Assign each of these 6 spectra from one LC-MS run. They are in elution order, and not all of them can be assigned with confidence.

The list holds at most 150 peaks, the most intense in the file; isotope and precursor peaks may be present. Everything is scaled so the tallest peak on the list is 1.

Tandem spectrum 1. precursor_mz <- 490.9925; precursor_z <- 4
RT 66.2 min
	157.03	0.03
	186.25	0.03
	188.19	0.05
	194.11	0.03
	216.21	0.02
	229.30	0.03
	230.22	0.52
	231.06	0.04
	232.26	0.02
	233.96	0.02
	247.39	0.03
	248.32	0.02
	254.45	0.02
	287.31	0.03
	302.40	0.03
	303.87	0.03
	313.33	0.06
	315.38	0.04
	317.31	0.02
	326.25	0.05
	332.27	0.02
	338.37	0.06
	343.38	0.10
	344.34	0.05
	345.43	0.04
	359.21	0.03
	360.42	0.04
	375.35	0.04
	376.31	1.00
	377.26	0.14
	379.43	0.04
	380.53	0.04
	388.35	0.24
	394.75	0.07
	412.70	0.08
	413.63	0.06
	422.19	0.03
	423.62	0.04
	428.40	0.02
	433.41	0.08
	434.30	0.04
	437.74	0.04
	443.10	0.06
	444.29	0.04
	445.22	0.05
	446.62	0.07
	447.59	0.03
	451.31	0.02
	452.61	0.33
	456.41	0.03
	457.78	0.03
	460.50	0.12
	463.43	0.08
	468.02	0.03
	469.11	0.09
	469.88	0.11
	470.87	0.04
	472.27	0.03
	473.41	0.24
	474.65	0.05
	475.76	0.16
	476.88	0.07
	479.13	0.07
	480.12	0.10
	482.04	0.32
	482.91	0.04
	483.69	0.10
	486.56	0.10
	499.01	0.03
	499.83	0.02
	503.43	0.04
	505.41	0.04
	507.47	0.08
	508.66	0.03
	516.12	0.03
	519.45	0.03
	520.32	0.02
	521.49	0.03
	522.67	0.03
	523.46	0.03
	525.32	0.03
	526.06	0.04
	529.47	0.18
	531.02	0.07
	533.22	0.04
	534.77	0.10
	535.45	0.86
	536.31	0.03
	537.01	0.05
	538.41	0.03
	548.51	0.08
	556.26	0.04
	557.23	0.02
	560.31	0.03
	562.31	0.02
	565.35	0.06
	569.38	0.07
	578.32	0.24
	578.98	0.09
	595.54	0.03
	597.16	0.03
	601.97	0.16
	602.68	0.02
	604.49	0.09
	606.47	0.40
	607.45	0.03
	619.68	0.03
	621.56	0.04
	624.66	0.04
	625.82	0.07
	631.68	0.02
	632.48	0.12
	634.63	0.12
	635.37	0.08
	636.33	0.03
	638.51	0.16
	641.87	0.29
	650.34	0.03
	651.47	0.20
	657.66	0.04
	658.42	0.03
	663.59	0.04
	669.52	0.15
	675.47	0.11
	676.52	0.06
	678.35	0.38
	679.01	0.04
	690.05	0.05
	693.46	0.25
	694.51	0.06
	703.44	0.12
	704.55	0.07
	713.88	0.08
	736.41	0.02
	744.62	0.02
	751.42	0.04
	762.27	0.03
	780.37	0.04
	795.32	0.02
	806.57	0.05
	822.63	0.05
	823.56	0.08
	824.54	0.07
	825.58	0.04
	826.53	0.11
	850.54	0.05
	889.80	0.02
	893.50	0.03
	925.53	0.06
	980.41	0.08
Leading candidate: none found

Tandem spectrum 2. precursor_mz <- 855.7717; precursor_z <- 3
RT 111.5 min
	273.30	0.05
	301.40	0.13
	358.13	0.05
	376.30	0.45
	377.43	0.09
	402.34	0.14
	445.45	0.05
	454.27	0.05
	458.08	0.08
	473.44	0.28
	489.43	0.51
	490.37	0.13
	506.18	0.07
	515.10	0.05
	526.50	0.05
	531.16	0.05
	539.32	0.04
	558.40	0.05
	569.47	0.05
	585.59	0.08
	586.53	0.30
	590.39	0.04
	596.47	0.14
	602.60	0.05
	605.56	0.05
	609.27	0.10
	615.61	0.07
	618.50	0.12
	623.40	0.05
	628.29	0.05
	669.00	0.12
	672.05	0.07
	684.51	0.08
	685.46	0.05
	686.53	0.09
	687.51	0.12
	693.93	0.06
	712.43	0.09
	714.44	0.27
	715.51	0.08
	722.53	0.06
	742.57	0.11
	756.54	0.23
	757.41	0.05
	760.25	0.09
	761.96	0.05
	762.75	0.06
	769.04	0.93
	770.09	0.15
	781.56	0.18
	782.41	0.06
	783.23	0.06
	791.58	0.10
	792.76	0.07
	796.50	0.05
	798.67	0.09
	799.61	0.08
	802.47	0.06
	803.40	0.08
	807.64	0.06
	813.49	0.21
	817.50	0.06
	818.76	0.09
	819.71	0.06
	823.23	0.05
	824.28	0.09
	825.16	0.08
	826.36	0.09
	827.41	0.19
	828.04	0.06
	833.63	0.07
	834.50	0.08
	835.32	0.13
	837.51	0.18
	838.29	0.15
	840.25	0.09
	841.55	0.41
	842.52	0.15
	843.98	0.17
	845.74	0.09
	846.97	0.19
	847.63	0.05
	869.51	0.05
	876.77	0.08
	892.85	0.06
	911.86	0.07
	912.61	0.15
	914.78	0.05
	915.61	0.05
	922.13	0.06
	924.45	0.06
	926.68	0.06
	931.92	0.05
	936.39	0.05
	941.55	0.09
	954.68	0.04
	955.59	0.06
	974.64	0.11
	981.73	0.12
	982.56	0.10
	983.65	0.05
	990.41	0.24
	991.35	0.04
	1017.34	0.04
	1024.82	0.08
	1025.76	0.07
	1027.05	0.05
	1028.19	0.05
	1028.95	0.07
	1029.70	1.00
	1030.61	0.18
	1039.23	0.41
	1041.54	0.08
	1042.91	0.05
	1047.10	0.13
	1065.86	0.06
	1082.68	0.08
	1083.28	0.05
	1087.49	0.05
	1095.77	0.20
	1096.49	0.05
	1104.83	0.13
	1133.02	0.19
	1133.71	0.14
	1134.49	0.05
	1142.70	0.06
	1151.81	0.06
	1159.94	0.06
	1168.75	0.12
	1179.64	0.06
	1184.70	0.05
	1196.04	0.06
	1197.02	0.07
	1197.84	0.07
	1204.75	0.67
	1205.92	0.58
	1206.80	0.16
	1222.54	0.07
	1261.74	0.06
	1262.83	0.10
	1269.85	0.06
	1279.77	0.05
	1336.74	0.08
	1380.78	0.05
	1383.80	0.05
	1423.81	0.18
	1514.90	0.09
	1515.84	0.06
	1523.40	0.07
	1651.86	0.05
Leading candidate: unknown

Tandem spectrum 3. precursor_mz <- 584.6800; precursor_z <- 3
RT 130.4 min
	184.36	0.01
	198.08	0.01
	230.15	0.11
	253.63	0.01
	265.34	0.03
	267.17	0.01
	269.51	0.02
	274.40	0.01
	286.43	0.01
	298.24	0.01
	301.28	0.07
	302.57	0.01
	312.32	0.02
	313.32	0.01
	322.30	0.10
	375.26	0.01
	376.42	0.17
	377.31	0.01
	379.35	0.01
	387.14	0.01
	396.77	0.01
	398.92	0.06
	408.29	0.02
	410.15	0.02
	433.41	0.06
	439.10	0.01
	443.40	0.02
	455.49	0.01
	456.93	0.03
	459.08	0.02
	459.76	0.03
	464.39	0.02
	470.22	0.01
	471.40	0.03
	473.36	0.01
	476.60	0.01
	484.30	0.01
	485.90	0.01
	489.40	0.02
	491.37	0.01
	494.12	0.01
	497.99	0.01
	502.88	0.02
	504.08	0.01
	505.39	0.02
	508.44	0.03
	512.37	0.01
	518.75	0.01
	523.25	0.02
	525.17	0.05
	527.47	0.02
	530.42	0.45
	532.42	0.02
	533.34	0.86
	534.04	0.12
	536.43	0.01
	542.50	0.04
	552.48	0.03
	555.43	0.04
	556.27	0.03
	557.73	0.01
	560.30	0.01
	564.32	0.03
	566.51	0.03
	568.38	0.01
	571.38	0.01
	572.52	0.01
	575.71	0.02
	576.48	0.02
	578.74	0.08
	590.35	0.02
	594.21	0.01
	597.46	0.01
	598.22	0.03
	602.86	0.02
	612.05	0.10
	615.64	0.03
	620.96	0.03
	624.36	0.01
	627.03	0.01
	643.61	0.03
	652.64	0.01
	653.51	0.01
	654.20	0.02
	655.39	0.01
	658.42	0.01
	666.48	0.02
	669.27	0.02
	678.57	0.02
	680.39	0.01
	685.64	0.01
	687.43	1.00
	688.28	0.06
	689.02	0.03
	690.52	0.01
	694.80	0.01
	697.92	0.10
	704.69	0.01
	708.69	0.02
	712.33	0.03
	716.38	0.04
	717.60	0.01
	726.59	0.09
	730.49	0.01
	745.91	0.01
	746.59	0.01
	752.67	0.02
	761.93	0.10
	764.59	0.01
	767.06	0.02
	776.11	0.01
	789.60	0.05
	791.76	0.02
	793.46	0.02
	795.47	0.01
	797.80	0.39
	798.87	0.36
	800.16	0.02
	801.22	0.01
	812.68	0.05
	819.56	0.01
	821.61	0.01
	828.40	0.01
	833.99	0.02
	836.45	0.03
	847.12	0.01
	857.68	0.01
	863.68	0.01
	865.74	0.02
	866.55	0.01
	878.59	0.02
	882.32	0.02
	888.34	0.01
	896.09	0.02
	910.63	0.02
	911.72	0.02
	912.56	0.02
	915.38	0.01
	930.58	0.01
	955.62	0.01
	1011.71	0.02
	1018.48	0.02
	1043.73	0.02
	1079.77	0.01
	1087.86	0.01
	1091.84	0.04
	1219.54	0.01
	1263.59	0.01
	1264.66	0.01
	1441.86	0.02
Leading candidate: none found

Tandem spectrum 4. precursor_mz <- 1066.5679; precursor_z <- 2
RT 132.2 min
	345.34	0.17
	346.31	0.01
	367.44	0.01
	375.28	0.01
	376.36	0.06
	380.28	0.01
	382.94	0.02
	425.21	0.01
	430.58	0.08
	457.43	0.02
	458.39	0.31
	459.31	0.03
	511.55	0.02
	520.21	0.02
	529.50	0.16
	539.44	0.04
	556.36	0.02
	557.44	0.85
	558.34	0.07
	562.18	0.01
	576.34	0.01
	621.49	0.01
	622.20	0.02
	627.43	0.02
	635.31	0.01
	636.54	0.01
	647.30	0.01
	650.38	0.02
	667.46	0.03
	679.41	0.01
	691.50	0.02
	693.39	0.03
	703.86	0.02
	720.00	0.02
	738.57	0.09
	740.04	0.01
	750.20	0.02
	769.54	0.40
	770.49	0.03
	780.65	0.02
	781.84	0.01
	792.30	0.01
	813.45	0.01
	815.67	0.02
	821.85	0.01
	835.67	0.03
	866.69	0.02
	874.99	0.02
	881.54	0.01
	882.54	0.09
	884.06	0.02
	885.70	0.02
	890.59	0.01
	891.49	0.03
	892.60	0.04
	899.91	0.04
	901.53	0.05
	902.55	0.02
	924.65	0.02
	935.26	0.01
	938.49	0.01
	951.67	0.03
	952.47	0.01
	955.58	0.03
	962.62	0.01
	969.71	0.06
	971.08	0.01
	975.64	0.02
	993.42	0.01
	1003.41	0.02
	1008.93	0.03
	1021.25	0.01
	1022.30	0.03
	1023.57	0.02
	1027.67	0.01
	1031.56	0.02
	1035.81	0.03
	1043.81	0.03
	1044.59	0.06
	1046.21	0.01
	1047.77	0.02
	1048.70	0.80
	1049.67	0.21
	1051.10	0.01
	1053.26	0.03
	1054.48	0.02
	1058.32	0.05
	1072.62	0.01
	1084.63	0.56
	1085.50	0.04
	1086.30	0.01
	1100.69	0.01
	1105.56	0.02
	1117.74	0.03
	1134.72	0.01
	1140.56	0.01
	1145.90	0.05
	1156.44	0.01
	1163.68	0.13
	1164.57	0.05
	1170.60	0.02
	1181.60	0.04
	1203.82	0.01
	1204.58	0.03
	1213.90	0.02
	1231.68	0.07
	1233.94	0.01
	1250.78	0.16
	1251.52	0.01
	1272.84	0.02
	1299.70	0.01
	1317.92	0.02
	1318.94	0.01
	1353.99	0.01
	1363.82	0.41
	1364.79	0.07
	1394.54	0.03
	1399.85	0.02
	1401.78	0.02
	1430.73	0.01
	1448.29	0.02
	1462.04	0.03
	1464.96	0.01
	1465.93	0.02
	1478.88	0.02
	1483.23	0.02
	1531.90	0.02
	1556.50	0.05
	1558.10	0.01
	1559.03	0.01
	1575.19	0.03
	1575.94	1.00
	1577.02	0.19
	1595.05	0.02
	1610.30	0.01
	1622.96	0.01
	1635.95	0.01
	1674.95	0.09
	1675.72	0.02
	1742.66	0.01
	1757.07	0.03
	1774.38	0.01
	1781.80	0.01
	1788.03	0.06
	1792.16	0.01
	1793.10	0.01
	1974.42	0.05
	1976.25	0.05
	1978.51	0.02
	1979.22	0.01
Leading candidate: [TMT6plex]-DLVPDLSN[Deamidated]FYAQYK[TMT6plex]
Probability: 99%
Ion assignments: {"345.34": "b1", "376.36": "y1", "458.39": "b2", "459.31": "b2 isotope", "529.50": "a3", "557.44": "b3", "558.34": "b3 isotope", "650.38": "y3-NH3", "667.46": "y3", "738.57": "y4", "769.54": "b5", "770.49": "b5 isotope", "882.54": "b6", "901.53": "y5", "902.55": "y5 isotope", "951.67": "b7-H2O", "969.71": "b7", "1048.70": "y6", "1049.67": "y6 isotope", "1084.63": "b8", "1085.50": "b8 isotope", "1163.68": "y7", "1164.57": "y7 isotope", "1231.68": "b9", "1250.78": "y8", "1363.82": "y9", "1364.79": "y9 isotope", "1478.88": "y10", "1575.94": "y11", "1577.02": "y11 isotope", "1674.95": "y12", "1757.07": "b13", "1788.03": "y13"}

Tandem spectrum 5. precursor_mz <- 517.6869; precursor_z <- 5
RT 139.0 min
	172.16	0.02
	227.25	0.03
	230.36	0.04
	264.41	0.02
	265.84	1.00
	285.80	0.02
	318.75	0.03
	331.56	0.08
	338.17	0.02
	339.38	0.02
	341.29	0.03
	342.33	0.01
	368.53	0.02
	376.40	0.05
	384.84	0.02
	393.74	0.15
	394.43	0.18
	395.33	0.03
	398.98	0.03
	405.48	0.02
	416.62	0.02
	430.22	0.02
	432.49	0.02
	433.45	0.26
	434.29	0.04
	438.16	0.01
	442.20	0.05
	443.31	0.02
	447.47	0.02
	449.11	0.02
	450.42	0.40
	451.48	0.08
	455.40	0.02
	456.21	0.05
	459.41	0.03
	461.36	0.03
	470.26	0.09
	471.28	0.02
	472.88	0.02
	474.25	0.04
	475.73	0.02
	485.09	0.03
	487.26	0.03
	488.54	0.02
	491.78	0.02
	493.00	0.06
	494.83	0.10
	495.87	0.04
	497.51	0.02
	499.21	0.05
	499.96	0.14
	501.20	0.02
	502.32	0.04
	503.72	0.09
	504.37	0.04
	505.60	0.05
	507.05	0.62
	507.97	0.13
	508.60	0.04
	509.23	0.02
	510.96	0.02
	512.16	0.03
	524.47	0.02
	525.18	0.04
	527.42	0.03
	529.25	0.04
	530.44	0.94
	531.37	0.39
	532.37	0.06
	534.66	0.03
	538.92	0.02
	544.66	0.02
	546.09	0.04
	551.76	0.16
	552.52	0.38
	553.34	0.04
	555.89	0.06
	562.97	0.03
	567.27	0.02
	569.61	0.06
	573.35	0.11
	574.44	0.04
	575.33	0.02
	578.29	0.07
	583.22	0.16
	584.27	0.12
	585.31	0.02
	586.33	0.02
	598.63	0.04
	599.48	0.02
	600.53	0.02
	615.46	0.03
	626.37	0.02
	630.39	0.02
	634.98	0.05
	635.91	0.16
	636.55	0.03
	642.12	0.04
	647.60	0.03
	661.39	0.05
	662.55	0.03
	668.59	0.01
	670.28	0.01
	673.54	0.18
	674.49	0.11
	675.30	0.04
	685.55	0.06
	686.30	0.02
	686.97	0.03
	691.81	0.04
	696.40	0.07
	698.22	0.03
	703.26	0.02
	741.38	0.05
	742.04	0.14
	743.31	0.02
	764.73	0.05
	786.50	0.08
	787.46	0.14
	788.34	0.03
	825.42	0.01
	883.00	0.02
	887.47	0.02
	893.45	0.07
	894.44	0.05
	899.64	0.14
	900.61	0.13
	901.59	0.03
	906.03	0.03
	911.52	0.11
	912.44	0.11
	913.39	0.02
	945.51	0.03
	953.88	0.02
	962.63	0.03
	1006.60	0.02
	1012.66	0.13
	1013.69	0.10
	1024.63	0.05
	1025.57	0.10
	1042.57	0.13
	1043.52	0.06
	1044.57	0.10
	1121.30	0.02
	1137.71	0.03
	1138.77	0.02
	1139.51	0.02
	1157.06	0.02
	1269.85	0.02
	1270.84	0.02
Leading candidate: [TMT6plex]-SGLGELILPENEPGSSIMPGK[TMT6plex] picked at isotope +1
Probability: 90%
Not ruled out: [TMT6plex]-SGLGELILPEN[Deamidated]EPGSSIMPGK[TMT6plex], probability 10%
A deamidated peptide is hard to tell from a heavier isotope of the unmodified one.
Ion assignments under the best match: {"265.84": "y3^2+", "376.40": "y1", "433.45": "y2", "434.29": "y2 isotope", "450.42": "b7^2+", "459.41": "a3", "507.05": "b8^2+", "530.44": "y3", "531.37": "y3 isotope", "661.39": "y4", "662.55": "y4 isotope", "673.54": "y11^2+ or b5", "899.64": "b7", "1012.66": "b8", "1013.69": "b8 isotope"}

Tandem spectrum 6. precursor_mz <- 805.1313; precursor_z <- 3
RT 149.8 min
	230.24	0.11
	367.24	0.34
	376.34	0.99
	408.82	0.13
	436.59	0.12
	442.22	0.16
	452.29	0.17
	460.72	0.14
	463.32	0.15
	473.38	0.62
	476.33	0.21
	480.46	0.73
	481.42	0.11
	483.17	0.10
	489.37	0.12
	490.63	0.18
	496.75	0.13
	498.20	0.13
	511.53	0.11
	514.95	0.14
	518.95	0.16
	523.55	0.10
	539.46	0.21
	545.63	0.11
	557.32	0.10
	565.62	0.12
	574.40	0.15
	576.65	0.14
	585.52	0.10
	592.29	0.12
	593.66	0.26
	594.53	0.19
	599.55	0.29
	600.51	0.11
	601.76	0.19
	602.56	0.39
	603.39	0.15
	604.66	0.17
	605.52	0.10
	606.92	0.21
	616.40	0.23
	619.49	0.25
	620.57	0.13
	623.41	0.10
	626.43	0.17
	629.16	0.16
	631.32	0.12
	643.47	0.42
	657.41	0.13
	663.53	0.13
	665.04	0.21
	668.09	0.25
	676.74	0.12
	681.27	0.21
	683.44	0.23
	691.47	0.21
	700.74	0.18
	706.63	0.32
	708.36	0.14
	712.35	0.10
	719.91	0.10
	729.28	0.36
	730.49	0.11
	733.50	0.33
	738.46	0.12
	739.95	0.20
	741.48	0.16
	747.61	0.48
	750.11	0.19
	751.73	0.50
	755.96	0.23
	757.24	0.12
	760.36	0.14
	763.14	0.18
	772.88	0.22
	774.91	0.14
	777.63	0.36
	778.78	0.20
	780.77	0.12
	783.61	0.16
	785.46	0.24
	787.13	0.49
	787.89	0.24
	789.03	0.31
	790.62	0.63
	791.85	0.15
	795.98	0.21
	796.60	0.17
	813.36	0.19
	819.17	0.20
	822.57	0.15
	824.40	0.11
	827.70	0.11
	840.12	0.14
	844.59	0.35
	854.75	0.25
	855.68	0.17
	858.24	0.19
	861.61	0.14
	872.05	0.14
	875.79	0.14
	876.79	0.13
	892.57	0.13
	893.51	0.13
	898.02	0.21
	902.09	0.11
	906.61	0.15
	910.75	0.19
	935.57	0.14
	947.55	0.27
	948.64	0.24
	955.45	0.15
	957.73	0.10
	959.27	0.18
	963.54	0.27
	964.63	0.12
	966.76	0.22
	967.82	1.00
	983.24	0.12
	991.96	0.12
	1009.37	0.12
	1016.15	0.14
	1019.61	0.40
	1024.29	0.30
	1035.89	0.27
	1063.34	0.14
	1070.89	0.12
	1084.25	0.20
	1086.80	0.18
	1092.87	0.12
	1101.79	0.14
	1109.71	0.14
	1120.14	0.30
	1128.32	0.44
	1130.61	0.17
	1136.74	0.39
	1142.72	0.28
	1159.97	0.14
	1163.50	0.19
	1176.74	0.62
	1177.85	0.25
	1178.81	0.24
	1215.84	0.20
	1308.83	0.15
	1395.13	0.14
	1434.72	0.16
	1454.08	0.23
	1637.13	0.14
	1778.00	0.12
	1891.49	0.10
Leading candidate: [TMT6plex]-HILLAVANDEELNQLLK[TMT6plex] with a sodium ion in place of a proton (+21.982 Da); the site is not settled
Probability: 90%
Ion assignments: {"367.24": "b1", "376.34": "y1", "480.46": "b2", "481.42": "b2 isotope", "489.37": "y2", "585.52": "y3-NH3", "602.56": "y3", "603.39": "y3 isotope", "619.49": "y8^2+", "706.63": "b4", "729.28": "b11^2+", "777.63": "b5", "778.78": "b5 isotope", "785.46": "b12^2+", "819.17": "y12^2+", "844.59": "y5", "854.75": "y13^2+", "906.61": "b14^2+", "957.73": "y6", "967.82": "y15^2+", "1019.61": "b16^2+", "1024.29": "y16^2+", "1086.80": "y7", "1176.74": "b9", "1177.85": "b9 isotope"}

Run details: The sample was prepared from Mus musculus. Cross-sectional aging study of hearts from genetically diverse Diversity Outbred mice at 6, 12 and 18 months of age, combining transcriptome and TMT proteome data to find age-related changes and genetic loci modulating them. Ten mice of mixed age and sex were labelled per TMT 10-plex batch, and each batch was fractionated. Whole hearts lysed in SDS buffer, reduced/alkylated, methanol/chloroform precipitated, Lys-C/trypsin digested, TMT 10-plex labelled, basic reversed-phase fractionated into 24 fractions, LC-MS/MS on Orbitrap Fusion. The sample: strain: Diversity Outbred; material: heart; mixed in run: 10 mice of ages 6, 12 and 18 months, both sexes. Enzyme used for proteolysis: trypsin. Precursors were fragmented using CID; instrument: Orbitrap Fusion. Fragment tolerance: 0.5 m/z.